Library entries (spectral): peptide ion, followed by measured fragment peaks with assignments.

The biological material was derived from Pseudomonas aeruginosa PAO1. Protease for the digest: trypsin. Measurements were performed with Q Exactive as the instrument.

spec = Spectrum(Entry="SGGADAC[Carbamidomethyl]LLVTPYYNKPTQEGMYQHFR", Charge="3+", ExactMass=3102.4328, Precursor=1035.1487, data={370.1348: (1139, "b5-H2O"), 388.1449: (1678, "b5"), 441.1718: (1631, "b6-H2O"), 459.1794: (1246, "b6"), 459.2445: (608, "y3"), 531.2578: 627, 601.2023: (653, "b7-H2O"), 666.3248: (1521, "int. PYYNK"), 732.3024: (1958, "b8"), 750.3644: (687, "y5"), 818.4016: (609, "y13++"), 827.3654: (1061, "b9-H2O"), 845.3794: (1278, "b9"), 887.4325: 2824, 899.9099: (610, "y14++"), 938.4252: (1628, "y7"), 1021.4644: (1232, "y16-NH3++"), 1029.9791: (6315, "y16++"), 1061.4948: 2351, 1067.4657: (622, "y8"), 1071.4958: (625, "y17-H2O++"), 1071.9950: (983, "y17-NH3++"), 1080.5032: (6391, "y17++"), 1121.5337: (628, "y18-NH3++"), 1130.0339: (2988, "y18++"), 1130.5363: (4751, "y18++ M+1"), 1186.5803: (4211, "y19++"), 1219.1093: 1055, 1219.6050: 1804, 1243.1274: (1850, "y20++"), 1243.6196: (3525, "y20++ M+1"), 1304.5934: 1182, 1311.5588: 1510, 1323.1259: (2018, "b24++"), 1338.6792: 1691, 1359.1559: 1302, 1393.6295: (9999, "y11"), 1410.6217: 1396, 1521.7197: (1469, "y12"), 2058.9216: (1289, "y16")})
Estimated confidence: almost certain

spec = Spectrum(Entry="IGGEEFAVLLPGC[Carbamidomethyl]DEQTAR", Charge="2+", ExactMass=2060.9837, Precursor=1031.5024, data={175.1190: (190, "y1"), 178.0526: 204, 187.0706: (216, "int. GE"), 210.0240: 608, 244.0913: (211, "int. GGE"), 299.1681: 183, 373.1348: (240, "int. DEQ"), 444.1723: 274, 591.2396: 820, 604.3024: (746, "y5"), 605.2941: (228, "a6"), 633.2893: (204, "b6"), 690.3071: 702, 691.2995: 223, 704.3285: (320, "b7"), 772.4135: 230, 775.4056: 203, 785.3831: (284, "b8-H2O"), 803.3895: (1534, "b8"), 916.4831: (1067, "b9"), 930.4873: 228, 936.3887: (253, "y8"), 1016.4039: (264, "y9-NH3"), 1033.4330: (9999, "y9"), 1146.5238: (2553, "y10"), 1259.6029: (3003, "y11"), 1358.6567: (1251, "y12"), 1429.7035: (997, "y13"), 1506.7397: 296, 1576.7598: (282, "y14")})
Estimated confidence: almost certain

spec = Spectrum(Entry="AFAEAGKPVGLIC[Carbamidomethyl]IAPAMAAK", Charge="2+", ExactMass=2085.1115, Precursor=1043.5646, data={186.1235: (1756, "int. GK"), 191.1183: (535, "a2"), 201.0878: (549, "int. AE"), 210.0257: 1059, 219.1120: (1841, "b2"), 257.1604: (601, "int. AGK"), 272.1241: (1076, "int. AEA"), 290.1497: (909, "b3"), 419.1913: (2076, "b4"), 442.2140: (572, "int. C[Carbamidomethyl]IAP"), 445.4914: 532, 490.2303: (858, "b5"), 547.2547: (777, "b6"), 588.3173: (3530, "y6"), 659.3595: (1749, "y7"), 675.3461: (778, "b7"), 932.4719: (1831, "y9"), 1215.6560: (1020, "y12"), 1216.6616: (1070, "y12 M+1"), 1411.7881: (9999, "y14"), 1498.8064: (773, "b15"), 1596.8942: (679, "y16")})
Estimated confidence: almost certain

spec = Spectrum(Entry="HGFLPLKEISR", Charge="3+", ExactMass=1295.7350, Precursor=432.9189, data={92.0167: 170, 98.9842: 9999, 110.0711: (802, "imm(H)"), 129.1020: 1472, 149.0225: 154, 155.0686: 142, 175.1181: (139, "y1"), 178.0528: 2871, 187.0605: 169, 208.9524: 2822, 210.0242: 668, 210.9495: 3989, 212.0401: 145, 212.9461: 514, 225.1256: 425, 261.1074: 125, 269.1155: 172, 320.9174: 1060, 322.9157: 914, 324.1439: (139, "b3-H2O"), 331.7117: 138, 340.7177: 508, 342.1545: (207, "b3"), 375.2345: (356, "y3"), 380.0818: 153, 394.3082: 164, 398.0936: 592, 415.2431: 473, 421.7586: (169, "y7++"), 424.2495: 289, 427.2419: (186, "precursor-NH3+++"), 430.3294: 153, 443.2313: 124, 455.2381: (1225, "b4"), 504.2762: (1263, "y4"), 549.3077: 138, 632.3721: (640, "y5"), 637.3794: (118, "a6"), 665.3746: (193, "b6"), 843.5021: 121})
Estimated confidence: almost certain